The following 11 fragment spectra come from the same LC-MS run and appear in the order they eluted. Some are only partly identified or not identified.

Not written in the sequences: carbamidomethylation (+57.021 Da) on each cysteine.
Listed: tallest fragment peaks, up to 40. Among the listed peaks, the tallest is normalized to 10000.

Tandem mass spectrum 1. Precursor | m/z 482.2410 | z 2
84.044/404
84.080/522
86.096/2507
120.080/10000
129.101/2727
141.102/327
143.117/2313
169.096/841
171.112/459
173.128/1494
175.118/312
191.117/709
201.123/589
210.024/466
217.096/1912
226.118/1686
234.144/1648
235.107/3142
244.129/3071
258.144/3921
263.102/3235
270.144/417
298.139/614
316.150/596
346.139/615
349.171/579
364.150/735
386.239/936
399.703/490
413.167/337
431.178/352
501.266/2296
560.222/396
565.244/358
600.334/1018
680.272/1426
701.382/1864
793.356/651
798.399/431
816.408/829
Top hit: FDTVDKPAA [confident]
Mods: none | Matched intensity: 66% | Precursor neutral mass: 962.467 Da
Assignments:
imm. K-NH3	84.080
imm. F	120.080
PA-CO internal	141.102
PA internal	169.096
TV-CO internal	173.128
TV internal	201.123
a2	235.107
DK internal	244.129
y3	258.144
b2	263.102
DTV-H2O internal	298.139
DTV internal	316.150
b3-H2O	346.139
b3	364.150
y4	386.239
y8-H2O++	399.703
DTVD internal	431.178
y5	501.266
y6	600.334
y7	701.382
y8-H2O	798.399
y8	816.408

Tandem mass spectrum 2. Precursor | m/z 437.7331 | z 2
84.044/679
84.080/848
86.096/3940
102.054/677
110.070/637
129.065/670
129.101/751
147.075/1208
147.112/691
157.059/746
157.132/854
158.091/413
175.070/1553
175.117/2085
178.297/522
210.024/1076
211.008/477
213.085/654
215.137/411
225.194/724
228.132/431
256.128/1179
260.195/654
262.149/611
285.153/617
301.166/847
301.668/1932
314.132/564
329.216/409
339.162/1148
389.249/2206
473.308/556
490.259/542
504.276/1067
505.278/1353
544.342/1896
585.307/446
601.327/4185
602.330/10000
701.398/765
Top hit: SSVPDTLR [confident]
Mods: none | Matched intensity: 39% | Precursor neutral mass: 873.452 Da
Assignments:
imm. L/I	86.096
a2	147.075
b2-H2O	157.059
y1-NH3	158.091
b2	175.070
y1	175.117
b3-H2O	256.128
y5++	301.166
PDT internal	314.132
y3	389.249
y4	504.276
y5	601.327

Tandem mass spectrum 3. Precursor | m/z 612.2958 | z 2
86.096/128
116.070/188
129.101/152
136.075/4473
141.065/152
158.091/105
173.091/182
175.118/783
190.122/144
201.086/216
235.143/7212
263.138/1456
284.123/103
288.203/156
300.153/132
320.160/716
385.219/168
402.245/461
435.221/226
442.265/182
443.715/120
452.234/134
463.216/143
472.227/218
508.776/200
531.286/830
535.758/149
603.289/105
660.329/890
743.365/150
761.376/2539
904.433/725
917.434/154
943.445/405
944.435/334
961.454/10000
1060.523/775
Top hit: YVGE(me)TEENLR [fairly confident]
Mods: methylation on E4 | Matched intensity: 96% | Precursor neutral mass: 1222.577 Da
Assignments:
imm. L/I	86.096
imm. Y	136.075
y1-NH3	158.091
GE(me)-CO internal	173.091
y1	175.118
GE(me) internal	201.086
a2	235.143
b2	263.138
y2	288.203
VGE(me) internal	300.153
b3	320.160
y3-NH3	385.219
y3	402.245
a4	435.221
y7-H2O++	443.715
b4	463.216
y8-H2O++	472.227
y4	531.286
p-H2O++	603.289
y5	660.329
y6-H2O	743.365
y6	761.376
y7	904.433
y8-H2O	943.445
y8-NH3	944.435
y8	961.454
y9	1060.523

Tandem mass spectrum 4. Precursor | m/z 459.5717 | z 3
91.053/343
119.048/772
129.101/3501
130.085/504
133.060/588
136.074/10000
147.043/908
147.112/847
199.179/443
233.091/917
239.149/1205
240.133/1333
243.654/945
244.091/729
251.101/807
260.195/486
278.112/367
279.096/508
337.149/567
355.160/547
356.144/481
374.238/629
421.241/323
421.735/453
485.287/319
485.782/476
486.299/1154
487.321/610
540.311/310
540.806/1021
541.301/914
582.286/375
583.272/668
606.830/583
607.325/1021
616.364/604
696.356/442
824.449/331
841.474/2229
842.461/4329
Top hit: YDQ(deam)KPQELNIK [leaning]; or YDQKPQ(deam)ELNIK [doubtful]
Precursor neutral mass: 1375.693 Da
Assignments for the leading candidate:
y1-H2O	129.101
y1-NH3	130.085
imm. Y	136.074
y1	147.112
a2	251.101
y2	260.195
b2	279.096
PQE-H2O internal	337.149
PQE internal	355.160
y3	374.238
y7++	421.241
y8++	485.287
y4	487.321
y9-H2O++	540.806
y9-NH3++	541.301
PQELN internal	582.286
y10++	607.325
y5	616.364
y7-NH3	824.449
y7	841.474

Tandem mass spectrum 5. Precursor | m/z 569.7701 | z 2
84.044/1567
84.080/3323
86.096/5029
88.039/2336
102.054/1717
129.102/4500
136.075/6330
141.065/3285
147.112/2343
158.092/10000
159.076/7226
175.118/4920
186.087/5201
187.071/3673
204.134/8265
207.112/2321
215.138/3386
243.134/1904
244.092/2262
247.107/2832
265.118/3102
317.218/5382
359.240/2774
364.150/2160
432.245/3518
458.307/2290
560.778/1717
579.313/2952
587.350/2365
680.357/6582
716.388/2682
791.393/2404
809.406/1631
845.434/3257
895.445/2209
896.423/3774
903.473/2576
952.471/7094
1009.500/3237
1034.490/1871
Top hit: N(deam)AGSQTFDIGK [fairly confident]
Mods: deamidation on N1 | Matched intensity: 50% | Precursor neutral mass: 1137.526 Da
Assignments:
imm. Q-NH3	84.044
imm. K-NH3	84.080
imm. L/I	86.096
a1	88.039
y1-H2O	129.102
y1	147.112
a2	159.076
b2	187.071
y2	204.134
b3	244.092
y3	317.218
TFD internal	364.150
y4	432.245
y5	579.313
y6	680.357
y7-NH3	791.393
y8	895.445
y9	952.471

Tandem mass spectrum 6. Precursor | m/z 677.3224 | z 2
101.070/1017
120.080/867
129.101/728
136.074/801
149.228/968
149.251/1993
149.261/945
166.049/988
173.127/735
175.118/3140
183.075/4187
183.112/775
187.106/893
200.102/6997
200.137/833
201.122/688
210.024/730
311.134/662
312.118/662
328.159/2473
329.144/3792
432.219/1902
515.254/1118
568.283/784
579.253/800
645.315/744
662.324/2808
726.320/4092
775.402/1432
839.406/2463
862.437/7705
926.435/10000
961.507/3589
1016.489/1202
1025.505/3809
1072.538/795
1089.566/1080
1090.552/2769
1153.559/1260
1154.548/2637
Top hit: AQQ(deam)VSIFM(ox)GAER [confident]
Mods: deamidation on Q3 and oxidation on M8 | Matched intensity: 81% | Precursor neutral mass: 1352.630 Da
Assignments:
imm. Q	101.070
imm. F	120.080
SI-CO internal	173.127
y1	175.118
b2-NH3	183.075
SI-H2O internal	183.112
VS internal	187.106
b2	200.102
SI internal	201.122
b3-H2O	311.134
b3-NH3	312.118
b3	329.144
y4	432.219
y5-CH4SO	515.254
y5	579.253
y6-CH4SO	662.324
y6	726.320
b7	775.402
y7	839.406
y8-CH4SO	862.437
y8	926.435
y9-CH4SO	961.507
y9	1025.505
y10-CH4SO	1090.552
y10	1154.548

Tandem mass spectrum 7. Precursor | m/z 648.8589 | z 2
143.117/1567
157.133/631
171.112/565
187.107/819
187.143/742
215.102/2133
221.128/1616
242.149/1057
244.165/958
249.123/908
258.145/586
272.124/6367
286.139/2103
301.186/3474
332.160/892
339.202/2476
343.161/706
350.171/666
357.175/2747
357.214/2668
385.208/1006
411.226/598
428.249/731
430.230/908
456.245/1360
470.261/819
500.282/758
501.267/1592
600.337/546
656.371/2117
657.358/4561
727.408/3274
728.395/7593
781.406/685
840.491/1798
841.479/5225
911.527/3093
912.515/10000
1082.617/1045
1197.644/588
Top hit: VDGIAIAGVAQ(deam)GPK [confident]
Mods: deamidation on Q11 | Matched intensity: 73% | Precursor neutral mass: 1295.703 Da
Assignments:
GI-CO internal	143.117
GI internal	171.112
a2	187.107
b2	215.102
GIA internal	242.149
y2	244.165
b3	272.124
DGI internal	286.139
y3	301.186
DGIA internal	357.175
a4	357.214
b4	385.208
a5	428.249
y4	430.230
b5	456.245
y5	501.267
y6	600.337
y7	657.358
y8	728.395
y9	841.479
y10	912.515
y12	1082.617
y13	1197.644

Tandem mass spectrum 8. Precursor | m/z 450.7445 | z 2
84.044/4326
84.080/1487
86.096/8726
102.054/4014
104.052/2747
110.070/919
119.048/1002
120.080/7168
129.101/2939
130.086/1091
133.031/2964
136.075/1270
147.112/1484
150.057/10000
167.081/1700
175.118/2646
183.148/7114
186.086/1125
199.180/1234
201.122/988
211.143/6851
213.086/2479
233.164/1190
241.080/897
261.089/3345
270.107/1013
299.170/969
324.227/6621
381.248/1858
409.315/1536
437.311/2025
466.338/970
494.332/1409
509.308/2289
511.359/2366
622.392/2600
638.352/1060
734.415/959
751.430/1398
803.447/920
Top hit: IPLLGQEM [confident]
Mods: none | Matched intensity: 66% | Precursor neutral mass: 899.474 Da
Assignments:
imm. E-H2O	84.044
imm. L/I	86.096
imm. E	102.054
imm. M	104.052
y1	150.057
a2	183.148
GQ internal	186.086
b2	211.143
y2-H2O	261.089
LGQ internal	299.170
b3	324.227
PLLG internal	381.248
a4	409.315
b4	437.311
a5	466.338
b5	494.332
PLLGQ internal	509.308
b6	622.392
PLLGQE internal	638.352
b7	751.430

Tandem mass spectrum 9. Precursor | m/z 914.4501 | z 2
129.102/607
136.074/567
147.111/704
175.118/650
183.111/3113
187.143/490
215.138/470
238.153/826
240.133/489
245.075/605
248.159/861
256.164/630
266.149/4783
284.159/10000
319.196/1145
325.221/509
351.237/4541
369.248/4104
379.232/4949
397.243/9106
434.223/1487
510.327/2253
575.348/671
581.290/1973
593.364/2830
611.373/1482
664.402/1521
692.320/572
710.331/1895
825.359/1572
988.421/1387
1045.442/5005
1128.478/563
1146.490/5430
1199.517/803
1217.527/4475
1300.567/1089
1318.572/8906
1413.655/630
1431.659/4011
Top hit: (+26)-VGTIITATGYDEFDATK [fairly confident]
Mods: an acetaldehyde adduct on the N-terminus | Matched intensity: 92% | Precursor neutral mass: 1826.886 Da
Assignments:
y1-H2O	129.102
imm. Y	136.074
y1	147.111
b2	183.111
TI-CO internal	187.143
TI internal	215.138
DE internal	245.075
y2	248.159
a3	256.164
b3-H2O	266.149
b3	284.159
y3	319.196
a4	369.248
b4-H2O	379.232
b4	397.243
y4	434.223
b5	510.327
y5	581.290
b6-H2O	593.364
b6	611.373
b7-H2O	664.402
y6-H2O	692.320
y6	710.331
y7	825.359
y8	988.421
y9	1045.442
y10-H2O	1128.478
y10	1146.490
y11-H2O	1199.517
y11	1217.527
y12-H2O	1300.567
y12	1318.572
y13-H2O	1413.655
y13	1431.659

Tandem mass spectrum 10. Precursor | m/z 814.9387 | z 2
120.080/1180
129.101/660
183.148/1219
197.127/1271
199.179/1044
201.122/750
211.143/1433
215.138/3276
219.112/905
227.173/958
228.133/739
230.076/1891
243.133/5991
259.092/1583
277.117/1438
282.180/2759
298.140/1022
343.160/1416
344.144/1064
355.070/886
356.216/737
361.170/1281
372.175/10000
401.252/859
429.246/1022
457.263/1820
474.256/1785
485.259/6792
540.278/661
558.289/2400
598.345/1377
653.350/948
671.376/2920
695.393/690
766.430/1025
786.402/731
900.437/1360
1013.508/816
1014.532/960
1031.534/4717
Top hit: LEEIIPLAFELN(deam)NL [leaning]; or LEEIIPLAFELNN(deam)L [doubtful]
Precursor neutral mass: 1627.863 Da
Assignments for the leading candidate:
imm. F	120.080
IP-CO internal	183.148
II-CO internal	199.179
IP internal	211.143
a2	215.138
AF internal	219.112
II internal	227.173
y2-H2O	228.133
N(deam)N internal	230.076
b2	243.133
EE internal	259.092
FE internal	277.117
PLA internal	282.180
y3-H2O	343.160
y3-NH3	344.144
EII internal	356.216
y3	361.170
b3	372.175
PLAF internal	429.246
a4	457.263
y4	474.256
b4	485.259
PLAFE internal	558.289
b5	598.345
PLAFEL internal	671.376
b6	695.393
y9	1031.534

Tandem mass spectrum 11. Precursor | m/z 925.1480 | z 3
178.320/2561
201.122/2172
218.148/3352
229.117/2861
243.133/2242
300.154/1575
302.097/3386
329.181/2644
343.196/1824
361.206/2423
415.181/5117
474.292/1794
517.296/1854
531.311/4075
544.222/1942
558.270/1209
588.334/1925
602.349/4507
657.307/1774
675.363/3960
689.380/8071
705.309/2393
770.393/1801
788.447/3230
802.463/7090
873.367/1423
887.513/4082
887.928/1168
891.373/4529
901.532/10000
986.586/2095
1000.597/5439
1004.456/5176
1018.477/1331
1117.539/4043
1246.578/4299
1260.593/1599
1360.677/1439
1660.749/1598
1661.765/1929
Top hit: VEDTLM(ox)GEILEIDADLVVLSAGLE(me)AK [fairly confident]
Mods: oxidation on M6 and methylation on E24 | Matched intensity: 76% | Precursor neutral mass: 2772.422 Da
Assignments:
a2	201.122
y2	218.148
b2	229.117
EI internal	243.133
GEI internal	300.154
DAD internal	302.097
LSAG internal	329.181
y3-H2O	343.196
y3	361.206
IDAD internal	415.181
y4	474.292
y5	531.311
b5	558.270
y6	602.349
y7	689.380
b6	705.309
y8	802.463
b8-H2O	873.367
b8	891.373
y9	901.532
y10	1000.597
b9	1004.456
b10	1117.539
b11	1246.578
b15	1660.749
b15 isotope	1661.765

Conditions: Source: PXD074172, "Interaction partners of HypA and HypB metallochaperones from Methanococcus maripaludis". organism=Methanococcus maripaludis. The study identifies proteins that interact with the nickel metallochaperones HypA and HypB in the methanogen Methanococcus maripaludis. Strep-tagged HypA or HypB was overexpressed in M. maripaludis and affinity purified, and co-purifying proteins were identified by LC-MS/MS. Recorded for this sample: material: Strep-Tactin affinity-purified protein complexes. Proteins were proteolysed with trypsin. Acquisition was done on Orbitrap Fusion Lumos.